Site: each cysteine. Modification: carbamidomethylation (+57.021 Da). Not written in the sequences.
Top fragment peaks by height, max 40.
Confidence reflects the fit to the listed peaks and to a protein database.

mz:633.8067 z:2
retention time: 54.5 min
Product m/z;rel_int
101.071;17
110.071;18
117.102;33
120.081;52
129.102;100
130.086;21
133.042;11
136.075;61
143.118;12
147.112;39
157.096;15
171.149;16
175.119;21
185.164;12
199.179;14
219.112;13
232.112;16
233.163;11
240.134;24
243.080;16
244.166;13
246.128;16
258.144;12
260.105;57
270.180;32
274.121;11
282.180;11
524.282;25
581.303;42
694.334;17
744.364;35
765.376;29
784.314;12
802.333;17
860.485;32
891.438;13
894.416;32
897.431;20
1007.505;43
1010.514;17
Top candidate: VCLEAGEDFVK, almost certain
Elemental formula: C55H87N13O19S
Precursor mass error: +2.1 ppm
Matched intensity: 41%
Cleavages seen: 5 of 10
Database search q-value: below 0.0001
From protein: Dipeptidyl peptidase 3 (100117644, A0A7M7H393)
Residues: 630-640
Neutral mass: 1265.599 Da
Residues the ladder does not order: V1-C2, G6-V10
Fragment matches: imm F = 120.08, y1-H2O+ = 129.10, y1-NH3+ = 130.09, imm C(cam) = 133.04, y1+ = 147.11, a2+ = 232.11, b2+ = 260.11, y6+ = 694.33, y7+ = 765.38, y8+ = 894.42, y9+ = 1007.51

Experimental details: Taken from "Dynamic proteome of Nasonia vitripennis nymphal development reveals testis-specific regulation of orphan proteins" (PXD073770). Sample species: Nasonia vitripennis. Proteins were subjected to digestion with trypsin. Run on Q Exactive HF.